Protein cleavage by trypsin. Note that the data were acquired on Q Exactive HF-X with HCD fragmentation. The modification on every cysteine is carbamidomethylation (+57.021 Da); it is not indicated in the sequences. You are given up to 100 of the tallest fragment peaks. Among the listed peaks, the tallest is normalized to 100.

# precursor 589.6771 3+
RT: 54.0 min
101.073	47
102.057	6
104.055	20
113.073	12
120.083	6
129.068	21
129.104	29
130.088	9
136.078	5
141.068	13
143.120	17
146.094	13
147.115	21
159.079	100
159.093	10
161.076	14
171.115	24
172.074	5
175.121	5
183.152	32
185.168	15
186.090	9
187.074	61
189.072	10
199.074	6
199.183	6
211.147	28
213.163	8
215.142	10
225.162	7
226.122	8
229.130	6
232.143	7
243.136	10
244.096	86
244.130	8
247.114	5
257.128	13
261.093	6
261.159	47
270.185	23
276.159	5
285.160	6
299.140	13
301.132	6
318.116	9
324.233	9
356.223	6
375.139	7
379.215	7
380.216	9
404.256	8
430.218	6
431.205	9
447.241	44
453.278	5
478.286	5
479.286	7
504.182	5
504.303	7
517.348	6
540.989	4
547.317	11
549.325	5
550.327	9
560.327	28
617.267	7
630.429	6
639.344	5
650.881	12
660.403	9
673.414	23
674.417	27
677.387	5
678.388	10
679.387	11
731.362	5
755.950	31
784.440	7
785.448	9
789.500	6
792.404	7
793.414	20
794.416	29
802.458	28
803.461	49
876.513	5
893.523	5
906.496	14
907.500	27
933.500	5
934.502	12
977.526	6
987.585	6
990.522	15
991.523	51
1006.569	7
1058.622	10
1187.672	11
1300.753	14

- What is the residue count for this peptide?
  The peptide has 16 residues.

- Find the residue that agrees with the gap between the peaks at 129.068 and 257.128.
  With a residue mass of 128.059, glutamine (Q) matches the gap of 128.060.

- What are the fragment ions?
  {"b(10)-17": 991.52, "a(2)": 101.07, "y(13)(2+)": 755.95, "y(1)-18": 129.10, "b(2)": 129.07, "y(1)": 147.12, "y(11)": 1300.75, "b(3)": 257.13, "y(11)(2+)": 650.88, "y(10)": 1187.67, "y(9)": 1058.62, "y(1)-17": 130.09, "y(3)": 404.26, "y(13)(3+)": 504.30, "y(8)": 987.59, "Imm-E": 102.06, "a(3)": 229.13, "y(5)": 630.43, "y(2)": 276.16}

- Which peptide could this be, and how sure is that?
    AGQPIIEADLELIKEK (confidence 0.99)
Likely interfering peptide: DAGMELLWNK/2 at m/z 588.80, with b(2) 187.07, b(3) 244.10, y(2) 261.16, b(4) 375.14, y(3) 447.24, b(5) 504.18, y(4) 560.33, b(6) 617.27, y(5) 673.41, y(6) 802.46, y(7) 933.50, y(8) 990.52